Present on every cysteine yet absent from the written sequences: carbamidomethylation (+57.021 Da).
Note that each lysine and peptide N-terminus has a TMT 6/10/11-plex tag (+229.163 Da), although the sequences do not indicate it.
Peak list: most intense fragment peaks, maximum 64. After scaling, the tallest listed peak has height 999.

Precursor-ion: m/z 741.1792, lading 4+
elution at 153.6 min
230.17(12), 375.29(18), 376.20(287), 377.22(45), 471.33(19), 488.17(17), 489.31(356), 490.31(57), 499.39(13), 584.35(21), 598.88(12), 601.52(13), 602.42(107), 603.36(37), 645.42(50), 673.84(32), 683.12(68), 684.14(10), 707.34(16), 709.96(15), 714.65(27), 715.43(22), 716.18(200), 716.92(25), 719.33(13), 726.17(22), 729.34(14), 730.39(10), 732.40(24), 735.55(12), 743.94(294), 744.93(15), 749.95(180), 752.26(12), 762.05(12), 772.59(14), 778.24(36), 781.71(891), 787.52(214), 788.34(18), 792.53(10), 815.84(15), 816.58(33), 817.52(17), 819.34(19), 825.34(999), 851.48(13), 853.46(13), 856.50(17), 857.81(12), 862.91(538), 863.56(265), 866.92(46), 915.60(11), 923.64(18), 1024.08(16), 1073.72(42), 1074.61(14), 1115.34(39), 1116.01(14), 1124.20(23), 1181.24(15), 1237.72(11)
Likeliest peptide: LGYSPLHQAAQQGHTDIVTLLLK (confidence 0.90)
PTMs: only the fixed ones | Formula: C129[13C]8H223N33[15N]2O37 | Monoisotopic mass: 2960.6853 Da | Matched intensity: 80% | Bonds covered: 6 of 22 | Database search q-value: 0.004 | Source protein: Ankyrin-1 (ANK1, P16157) | Measured neutral mass: 2960.688 Da | Order not fixed by the main ion series: L1-D16, I17-V18
Annotation: 376.20 (y1), 377.22 (y1 iso1), 489.31 (y2), 490.31 (y2 iso1), 584.35 (y3-H2O), 602.42 (y3), 603.36 (y3 iso1), 645.42 (b16(3+)), 716.18 (b18(3+)), 743.94 (b19-H2O(3+)), 749.95 (b19(3+)), 781.71 (b13-H2O(2+) or b20-H2O(3+)), 787.52 (b20(3+)), 816.58 (y5), 817.52 (y5 iso1), 825.34 (b21(3+)), 862.91 (b22(3+)), 1073.72 (b18(2+)), 1124.20 (b19(2+))

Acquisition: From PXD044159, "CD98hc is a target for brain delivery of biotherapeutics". The origin of the sample is Homo sapiens. For digestion, trypsin was used. Spectra were recorded on Orbitrap Fusion using CID fragmentation. Fragment m/z values are accurate only to about 0.5.